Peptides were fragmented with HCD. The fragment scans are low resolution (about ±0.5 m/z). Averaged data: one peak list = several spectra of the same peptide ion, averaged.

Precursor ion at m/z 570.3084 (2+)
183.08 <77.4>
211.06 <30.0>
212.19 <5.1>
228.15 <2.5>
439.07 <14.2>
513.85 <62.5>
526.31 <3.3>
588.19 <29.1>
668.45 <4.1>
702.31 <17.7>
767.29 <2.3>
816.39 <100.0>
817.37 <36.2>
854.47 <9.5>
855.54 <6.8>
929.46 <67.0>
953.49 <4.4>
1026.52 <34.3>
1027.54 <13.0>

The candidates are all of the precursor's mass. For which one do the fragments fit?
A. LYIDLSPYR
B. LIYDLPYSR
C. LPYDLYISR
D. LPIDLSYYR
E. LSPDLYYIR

Answer: D, LPIDLSYYR. Matched ions (b and y): 2 for A, 2 for B, 4 for C, 7 for D and 3 for E.

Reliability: confident, 99%
Annotated peaks:
816.39: y6
183.08: a2
929.46: y7
513.85: y8^2
817.37: y6 13C
1026.52: y8
211.06: b2
588.19: y4
439.07: b4
1027.54: y8 13C